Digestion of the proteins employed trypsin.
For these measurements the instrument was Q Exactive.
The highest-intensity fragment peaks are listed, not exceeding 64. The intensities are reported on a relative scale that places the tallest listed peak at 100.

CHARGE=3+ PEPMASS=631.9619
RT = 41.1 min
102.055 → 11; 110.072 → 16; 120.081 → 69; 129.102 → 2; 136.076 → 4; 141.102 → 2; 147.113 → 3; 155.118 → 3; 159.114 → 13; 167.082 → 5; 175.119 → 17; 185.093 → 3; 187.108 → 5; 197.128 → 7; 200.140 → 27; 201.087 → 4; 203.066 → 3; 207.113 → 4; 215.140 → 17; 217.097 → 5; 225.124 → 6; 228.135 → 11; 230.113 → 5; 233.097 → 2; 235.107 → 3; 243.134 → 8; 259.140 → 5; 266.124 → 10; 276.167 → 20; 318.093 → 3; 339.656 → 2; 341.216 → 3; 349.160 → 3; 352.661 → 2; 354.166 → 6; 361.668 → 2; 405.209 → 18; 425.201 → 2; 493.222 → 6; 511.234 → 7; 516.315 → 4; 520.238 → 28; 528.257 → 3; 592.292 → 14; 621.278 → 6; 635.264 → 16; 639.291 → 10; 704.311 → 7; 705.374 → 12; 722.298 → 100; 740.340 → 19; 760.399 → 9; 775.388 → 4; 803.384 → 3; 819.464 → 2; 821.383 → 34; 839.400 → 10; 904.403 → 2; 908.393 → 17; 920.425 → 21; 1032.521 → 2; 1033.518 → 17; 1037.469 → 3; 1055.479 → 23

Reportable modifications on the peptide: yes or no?
No reportable modification.

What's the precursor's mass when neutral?
1892.864 Da = 3 × (m/z − 1.00728).

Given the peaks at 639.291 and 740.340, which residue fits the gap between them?
The separation is 101.049, consistent with threonine (T) at residue mass 101.048.

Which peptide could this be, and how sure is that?
EMIHQTVFSVSDDETR
Confidence in the match: fairly confident

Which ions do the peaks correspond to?
- 102.055: a1
- 110.072: imm. H
- 120.081: imm. F
- 159.114: int. SV-CO
- 175.119: y1
- 187.108: int. SV
- 203.066: int. SD
- 207.113: int. FS-CO
- 217.097: int. FS-H2O
- 230.113: int. QT
- 233.097: a2
- 235.107: int. FS
- 259.140: y2-NH3
- 266.124: int. HQ
- 276.167: y2
- 318.093: int. SDD
- 361.668: b6-H2O²⁺
- 405.209: y3
- 493.222: b4-H2O
- 511.234: b4
- 520.238: y4
- 528.257: b9-H2O²⁺
- 621.278: b5-H2O
- 635.264: y5
- 639.291: b5
- 722.298: y6
- 740.340: b6
- 839.400: b7
- 908.393: y8
- 1037.469: y9-H2O
- 1055.479: y9

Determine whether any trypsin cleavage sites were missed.
Missed cleavages: none.

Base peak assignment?
m/z 722.298, ion y6, the last 6 residues (SDDETR), charge 1+.